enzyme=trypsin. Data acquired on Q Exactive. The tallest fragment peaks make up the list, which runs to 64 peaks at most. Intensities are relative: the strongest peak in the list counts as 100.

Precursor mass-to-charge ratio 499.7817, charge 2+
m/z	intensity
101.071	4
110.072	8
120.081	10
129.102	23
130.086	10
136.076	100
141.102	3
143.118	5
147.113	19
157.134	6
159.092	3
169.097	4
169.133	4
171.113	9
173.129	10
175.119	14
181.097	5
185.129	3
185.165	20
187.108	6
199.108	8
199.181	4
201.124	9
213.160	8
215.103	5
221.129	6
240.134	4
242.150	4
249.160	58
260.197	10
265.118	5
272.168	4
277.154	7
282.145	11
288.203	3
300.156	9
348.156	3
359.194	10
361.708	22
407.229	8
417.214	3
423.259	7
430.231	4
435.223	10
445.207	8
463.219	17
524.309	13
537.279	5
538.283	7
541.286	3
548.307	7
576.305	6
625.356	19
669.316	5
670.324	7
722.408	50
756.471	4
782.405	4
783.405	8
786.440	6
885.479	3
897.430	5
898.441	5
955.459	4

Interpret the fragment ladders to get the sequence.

With m/z 499.7817 and charge 2+, the precursor has a neutral mass of 997.549 Da.

y series, reading in from the C-terminus, initial value water plus a proton (19.018):
y1 147.113: +128.095 = K
y2 260.197: +113.084 = L/I
y3 423.259: +163.062 = Y
y4 524.309: +101.050 = T
y5 625.356: +101.047 = T
y6 722.408: +97.052 = P
y7 885.479: +163.071 = Y
Spacing between the final y ion and MH+: 113.08 = L/I

Start at 1.007 (a proton) and follow the b series from the N-terminus:
b2 277.154: +276.147 = possibly L/I + Y (order not shown)
b ion 576.305: +299.151 = possibly L/I + W (order not shown)
Whole peptide (MH+, less water) minus the last b ion: 404.24 = a gap, not read here

The match is LYPTTYLK (calculated mass 997.548 Da). Caveat: nothing in these steps tells L from I.

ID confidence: confident, 99%
Assigned peaks: 129.102 y1-H2O, 130.086 y1-NH3, 136.076 immonium Y, 147.113 y1, 171.113 int(PT-CO), 181.097 int(PT-H2O), 199.108 int(PT), 249.160 a2, 260.197 y2, 265.118 int(TY), 277.154 b2, 282.145 int(PTT-H2O), 300.156 int(PTT), 361.708 y6^2, 423.259 y3, 463.219 int(YPTT), 524.309 y4, 548.307 a5, 576.305 b5, 625.356 y5, 722.408 y6, 885.479 y7